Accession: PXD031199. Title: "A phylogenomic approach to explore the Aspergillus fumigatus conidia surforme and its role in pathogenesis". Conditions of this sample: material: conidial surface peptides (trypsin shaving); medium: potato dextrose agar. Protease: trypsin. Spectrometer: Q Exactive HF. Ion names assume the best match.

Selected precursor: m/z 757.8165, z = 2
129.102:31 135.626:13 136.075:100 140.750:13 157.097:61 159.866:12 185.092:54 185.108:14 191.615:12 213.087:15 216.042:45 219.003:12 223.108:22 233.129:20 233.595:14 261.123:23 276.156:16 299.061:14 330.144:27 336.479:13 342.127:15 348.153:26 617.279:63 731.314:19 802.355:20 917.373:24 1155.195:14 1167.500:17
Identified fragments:
129.102: y1-H2O+
136.075: imm(Y)
157.097: a2+
185.092: b2+
213.087: int(PD)
233.129: int(PY-CO)
261.123: int(PY)
276.156: y2+
330.144: b3-H2O+
342.127: int(PDE)
348.153: b3+
617.279: y5+
731.314: y6+
802.355: y7+
917.373: y8+
1167.500: y10+
Candidates:
* SPYSYDANPDEEK - 0.99
Molecular formula: C65H91N15O27 | Calculated monoisotopic mass: 1513.6209 Da | Precursor mass error: -1.6 ppm | Matched intensity: 73% | Observed mass: 1513.618 Da | Order taken from the database: S1-P2, S4-Y5, P9-E11, E12-K13